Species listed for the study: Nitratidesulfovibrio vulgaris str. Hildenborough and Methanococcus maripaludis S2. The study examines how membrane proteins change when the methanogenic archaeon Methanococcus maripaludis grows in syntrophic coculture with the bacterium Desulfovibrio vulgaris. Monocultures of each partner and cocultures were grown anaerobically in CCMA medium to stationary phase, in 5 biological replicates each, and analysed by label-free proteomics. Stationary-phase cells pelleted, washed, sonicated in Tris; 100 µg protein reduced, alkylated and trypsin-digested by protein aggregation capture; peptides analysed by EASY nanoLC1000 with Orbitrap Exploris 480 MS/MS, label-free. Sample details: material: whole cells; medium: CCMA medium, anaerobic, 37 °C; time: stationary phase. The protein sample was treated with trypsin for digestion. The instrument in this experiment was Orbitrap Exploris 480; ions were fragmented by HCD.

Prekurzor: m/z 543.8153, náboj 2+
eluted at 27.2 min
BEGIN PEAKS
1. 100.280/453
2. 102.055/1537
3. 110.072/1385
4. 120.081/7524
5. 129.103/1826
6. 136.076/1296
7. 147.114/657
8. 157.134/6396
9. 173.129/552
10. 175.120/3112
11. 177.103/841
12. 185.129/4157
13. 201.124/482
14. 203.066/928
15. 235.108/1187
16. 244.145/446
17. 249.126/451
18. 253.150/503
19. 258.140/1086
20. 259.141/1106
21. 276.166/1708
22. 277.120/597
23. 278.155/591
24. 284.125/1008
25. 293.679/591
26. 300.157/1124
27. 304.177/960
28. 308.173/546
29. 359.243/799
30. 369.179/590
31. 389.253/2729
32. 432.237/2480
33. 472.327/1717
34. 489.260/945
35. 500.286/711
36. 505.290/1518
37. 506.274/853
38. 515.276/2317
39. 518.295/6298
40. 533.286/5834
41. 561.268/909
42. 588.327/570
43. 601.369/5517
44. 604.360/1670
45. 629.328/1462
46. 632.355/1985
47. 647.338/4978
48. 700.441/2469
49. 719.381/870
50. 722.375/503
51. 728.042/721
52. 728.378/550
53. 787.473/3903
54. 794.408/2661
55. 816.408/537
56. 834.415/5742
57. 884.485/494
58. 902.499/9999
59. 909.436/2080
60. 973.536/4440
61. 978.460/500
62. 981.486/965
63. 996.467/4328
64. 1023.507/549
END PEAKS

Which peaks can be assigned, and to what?
102.055: immonium E
157.134: a2
175.120: y1
185.129: b2
300.157: b3
359.243: y3
369.179: b4-H2O
472.327: y4
601.369: y5
700.441: y6
787.473: y7
884.485: y8-H2O
902.499: y8
973.536: y9

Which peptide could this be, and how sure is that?
LADSVELALR 99%
Probable second peptide in the scan: RFQTVSDFEEITR (3+, m/z 543.28): y2 276.166, b2 304.177, y3 389.253, b3 432.237, y4 518.295, b4 533.286, b5 632.355, y5 647.338, y6 794.408, b7 834.415, y7 909.436, b8 981.486, y8 996.467